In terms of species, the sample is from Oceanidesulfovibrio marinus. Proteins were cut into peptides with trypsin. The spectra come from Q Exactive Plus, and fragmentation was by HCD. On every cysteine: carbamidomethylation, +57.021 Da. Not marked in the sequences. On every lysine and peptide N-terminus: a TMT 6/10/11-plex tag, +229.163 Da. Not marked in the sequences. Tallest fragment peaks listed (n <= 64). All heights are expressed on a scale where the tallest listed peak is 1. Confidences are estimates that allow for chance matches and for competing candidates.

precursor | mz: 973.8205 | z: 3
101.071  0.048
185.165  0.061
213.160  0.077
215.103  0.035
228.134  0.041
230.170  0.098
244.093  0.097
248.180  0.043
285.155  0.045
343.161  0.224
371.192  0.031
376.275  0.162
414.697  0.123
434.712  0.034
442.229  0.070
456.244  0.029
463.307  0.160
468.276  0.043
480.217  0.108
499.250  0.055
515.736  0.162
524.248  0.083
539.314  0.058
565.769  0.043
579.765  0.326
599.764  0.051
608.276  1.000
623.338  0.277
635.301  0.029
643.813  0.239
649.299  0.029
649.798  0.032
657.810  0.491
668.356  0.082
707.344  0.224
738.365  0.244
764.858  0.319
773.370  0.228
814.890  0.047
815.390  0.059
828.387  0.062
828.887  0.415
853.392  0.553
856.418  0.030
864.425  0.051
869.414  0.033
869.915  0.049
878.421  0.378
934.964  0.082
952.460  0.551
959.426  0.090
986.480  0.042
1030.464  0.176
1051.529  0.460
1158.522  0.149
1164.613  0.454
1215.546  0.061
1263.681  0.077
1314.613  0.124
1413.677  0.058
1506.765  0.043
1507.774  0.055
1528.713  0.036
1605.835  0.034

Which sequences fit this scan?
{"THAECMAQGVVDQVIVVDDCSK": "very strong, 99%"}

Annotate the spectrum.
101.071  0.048 Imm-Q
185.165  0.061 VI-28 internal
213.160  0.077 VI internal
215.103  0.035 VD internal
228.134  0.041 QV internal
230.170  0.098 cleaved tag
244.093  0.097 DQ internal
248.180  0.043 ?
285.155  0.045 QGV internal
343.161  0.224 VDQ internal
371.192  0.031 GVVD internal
376.275  0.162 y1
414.697  0.123 b5^2
434.712  0.034 ?
442.229  0.070 VVDQ internal
456.244  0.029 DQVI internal
463.307  0.160 y2
468.276  0.043 b2
480.217  0.108 b6^2
499.250  0.055 ?
515.736  0.162 b7^2
524.248  0.083 ?
539.314  0.058 b3
565.769  0.043 ?
579.765  0.326 b8^2
599.764  0.051 b9-17^2
608.276  1.000 b9^2
623.338  0.277 y3
635.301  0.029 ?
643.813  0.239 ?
649.299  0.029 b10-17^2
649.798  0.032 b10-17^2 isotope
657.810  0.491 b10^2
668.356  0.082 b4
707.344  0.224 b11^2
738.365  0.244 y4
764.858  0.319 b12^2
773.370  0.228 ?
814.890  0.047 ?
815.390  0.059 ?
828.387  0.062 b5
828.887  0.415 b13^2
853.392  0.553 y5
856.418  0.030 ?
864.425  0.051 ?
869.414  0.033 b14-18^2
869.915  0.049 b14-17^2
878.421  0.378 b14^2
934.964  0.082 b15^2
952.460  0.551 y6
959.426  0.090 b6
986.480  0.042 ?
1030.464  0.176 b7
1051.529  0.460 y7
1158.522  0.149 b8
1164.613  0.454 y8
1215.546  0.061 b9
1263.681  0.077 y9
1314.613  0.124 b10
1413.677  0.058 b11
1506.765  0.043 y11
1507.774  0.055 y11 isotope
1528.713  0.036 b12
1605.835  0.034 y12

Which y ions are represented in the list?
y1, y2, y3, y4, y5, y6, y7, y8, y9, y11 and y12.